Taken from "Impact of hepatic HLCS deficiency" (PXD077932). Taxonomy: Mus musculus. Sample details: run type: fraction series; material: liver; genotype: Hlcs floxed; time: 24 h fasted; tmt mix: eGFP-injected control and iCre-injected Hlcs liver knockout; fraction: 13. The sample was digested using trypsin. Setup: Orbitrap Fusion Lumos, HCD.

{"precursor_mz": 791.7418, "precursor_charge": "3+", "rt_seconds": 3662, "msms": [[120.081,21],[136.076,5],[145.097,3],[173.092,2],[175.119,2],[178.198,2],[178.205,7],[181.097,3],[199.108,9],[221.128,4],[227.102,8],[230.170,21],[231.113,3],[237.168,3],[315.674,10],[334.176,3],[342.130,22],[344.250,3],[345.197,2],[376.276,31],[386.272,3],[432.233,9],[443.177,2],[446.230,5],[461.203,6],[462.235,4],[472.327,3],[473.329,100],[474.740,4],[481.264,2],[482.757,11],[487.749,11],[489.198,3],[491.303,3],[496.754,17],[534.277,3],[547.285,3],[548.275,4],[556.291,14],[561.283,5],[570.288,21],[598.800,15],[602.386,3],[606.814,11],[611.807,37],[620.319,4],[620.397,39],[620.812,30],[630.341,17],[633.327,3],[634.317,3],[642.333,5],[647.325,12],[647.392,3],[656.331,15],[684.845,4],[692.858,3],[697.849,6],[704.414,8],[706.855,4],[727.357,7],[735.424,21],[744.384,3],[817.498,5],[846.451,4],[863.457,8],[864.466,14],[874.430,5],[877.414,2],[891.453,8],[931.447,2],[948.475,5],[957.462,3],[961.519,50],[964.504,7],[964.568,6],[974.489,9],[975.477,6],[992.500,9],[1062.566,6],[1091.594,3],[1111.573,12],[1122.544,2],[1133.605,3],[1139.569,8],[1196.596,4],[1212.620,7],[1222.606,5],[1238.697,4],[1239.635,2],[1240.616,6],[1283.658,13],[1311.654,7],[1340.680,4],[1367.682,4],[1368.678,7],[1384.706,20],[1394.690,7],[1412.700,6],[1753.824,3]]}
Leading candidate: (+229.16)-REDGGFTFTATPEDFPK(+229.16) (confidence 99%)
Mods: a TMT 6/10/11-plex tag on the N-terminus and a TMT 6/10/11-plex tag on K17
Chemical formula: C102[13C]8H163N23[15N]2O33
Calculated mass: 2372.2054 Da
Error: -0.8 ppm
Intensity explained: 78%
Cleavages seen: 14 of 16
Taxon: Mus musculus
Explained peaks:
120.081 → imm F
145.097 → TA-CO internal
173.092 → TA internal
181.097 → TP-H2O internal
199.108 → TP internal
227.102 → PE internal
230.170 → whole tag
237.168 → y_2(2+)
315.674 → b_3(2+)
342.130 → PED internal
376.276 → y_1
386.272 → b_1
443.177 → TPED internal
446.230 → b_6(2+)
473.329 → y_2
481.264 → y_6(2+)
487.749 → b_7-H2O(2+)
489.198 → PEDF internal
496.754 → b_7(2+)
561.283 → b_8-H2O(2+)
570.288 → b_8(2+)
602.386 → y_3-H2O
611.807 → b_9-H2O(2+)
620.397 → y_3
620.812 → b_9(2+)
630.341 → b_3
647.325 → b_10-H2O(2+)
656.331 → b_10(2+)
697.849 → b_11-H2O(2+)
706.855 → b_11(2+)
727.357 → b_5-NH3
735.424 → y_4
744.384 → b_5
846.451 → y_5-H2O
863.457 → a_6
864.466 → y_5
874.430 → b_6-NH3
877.414 → b_14(2+)
891.453 → b_6
961.519 → y_6
964.504 → a_7
974.489 → b_7-H2O
975.477 → b_7-NH3
992.500 → b_7
1062.566 → y_7
1111.573 → a_8
1122.544 → b_8-NH3
1133.605 → y_8
1139.569 → b_8
1212.620 → a_9
1222.606 → b_9-H2O
1240.616 → b_9
1283.658 → a_10
1311.654 → b_10
1384.706 → a_11
1394.690 → b_11-H2O
1412.700 → b_11
1753.824 → b_14